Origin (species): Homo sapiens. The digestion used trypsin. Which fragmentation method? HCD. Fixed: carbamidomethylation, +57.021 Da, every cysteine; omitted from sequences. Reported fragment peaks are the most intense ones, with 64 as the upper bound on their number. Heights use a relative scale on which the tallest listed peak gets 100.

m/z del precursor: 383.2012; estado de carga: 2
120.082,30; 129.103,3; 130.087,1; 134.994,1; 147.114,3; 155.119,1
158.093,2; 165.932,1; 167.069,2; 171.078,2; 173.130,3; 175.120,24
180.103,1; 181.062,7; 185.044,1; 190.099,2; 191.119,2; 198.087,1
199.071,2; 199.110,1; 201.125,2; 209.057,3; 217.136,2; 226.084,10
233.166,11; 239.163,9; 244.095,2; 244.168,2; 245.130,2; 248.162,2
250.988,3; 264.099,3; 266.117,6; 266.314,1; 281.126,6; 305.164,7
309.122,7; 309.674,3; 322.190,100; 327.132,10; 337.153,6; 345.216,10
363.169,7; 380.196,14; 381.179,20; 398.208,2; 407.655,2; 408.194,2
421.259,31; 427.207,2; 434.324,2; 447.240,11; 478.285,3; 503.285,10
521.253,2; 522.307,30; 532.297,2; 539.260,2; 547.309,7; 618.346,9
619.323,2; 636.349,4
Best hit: ENTVFR 0.99
Elemental formula: C33H52N10O11
Calculated mass: 764.3817 Da
Mass error: +8.0 ppm
Explained intensity: 58%
Cleavages seen: 5 of 5
Marked peaks:
m/z 120.08: immonium F
m/z 158.09: y1-NH3
m/z 173.13: int(TV-CO)
m/z 175.12: y1
m/z 201.13: int(TV)
m/z 226.08: b2-H2O
m/z 244.10: b2
m/z 305.16: y2-NH3
m/z 309.67: y5-H2O 2+
m/z 322.19: y2
m/z 327.13: b3-H2O
m/z 421.26: y3
m/z 522.31: y4
m/z 618.35: y5-H2O
m/z 619.32: y5-NH3
m/z 636.35: y5